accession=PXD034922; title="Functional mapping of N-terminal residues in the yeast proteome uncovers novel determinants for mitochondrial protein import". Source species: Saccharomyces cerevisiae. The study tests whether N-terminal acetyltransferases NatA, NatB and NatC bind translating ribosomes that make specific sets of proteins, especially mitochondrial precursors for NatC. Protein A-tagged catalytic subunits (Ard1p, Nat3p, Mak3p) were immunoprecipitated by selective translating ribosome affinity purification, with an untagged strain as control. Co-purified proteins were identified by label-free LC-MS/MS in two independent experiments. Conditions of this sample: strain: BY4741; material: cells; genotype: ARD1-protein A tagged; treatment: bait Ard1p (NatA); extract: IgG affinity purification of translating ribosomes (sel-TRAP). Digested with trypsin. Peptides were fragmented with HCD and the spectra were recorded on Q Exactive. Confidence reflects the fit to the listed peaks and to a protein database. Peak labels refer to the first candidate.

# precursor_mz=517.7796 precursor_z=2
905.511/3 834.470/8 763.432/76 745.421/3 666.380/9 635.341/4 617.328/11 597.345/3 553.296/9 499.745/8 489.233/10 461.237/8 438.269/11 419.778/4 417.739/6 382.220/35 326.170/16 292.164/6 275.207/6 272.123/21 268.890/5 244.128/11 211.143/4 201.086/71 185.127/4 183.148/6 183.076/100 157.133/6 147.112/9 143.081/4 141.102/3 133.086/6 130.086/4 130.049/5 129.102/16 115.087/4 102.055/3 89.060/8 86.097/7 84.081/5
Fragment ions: 84.081 = imm. K-NH3 | 86.097 = imm. L/I | 102.055 = a1 | 115.087 = internal-AA-CO | 129.102 = y1-H2O | 130.049 = b1 | 130.086 = y1-NH3 | 143.081 = internal-AA | 147.112 = y1 | 183.076 = b2-H2O | 183.148 = internal-PL-CO | 201.086 = b2 | 211.143 = internal-PL | 244.128 = a3 | 272.123 = b3 | 275.207 = y2 | 292.164 = internal-YK | 326.170 = internal-PLD | 382.220 = y6 2+ | 417.739 = y7 2+ | 438.269 = y3 | 489.233 = internal-PLDY | 553.296 = y4 | 617.328 = internal-PLDYK | 666.380 = y5 | 745.421 = y6-H2O | 763.432 = y6 | 834.470 = y7 | 905.511 = y8
Ranking:
1) [+42.0106]-SAAPLDYKK | confident, 99%
Precursor error: +0.2 ppm; Intensity explained: 89%; Backbone bonds with an ion: 8 of 8; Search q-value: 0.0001; From protein: Inosine-5'-monophosphate dehydrogenase 4 (IMD4, P50094); Position in protein: 2-10; Protein's organism: Saccharomyces cerevisiae; Neutral mass: 1033.545 Da; Order taken from the database: none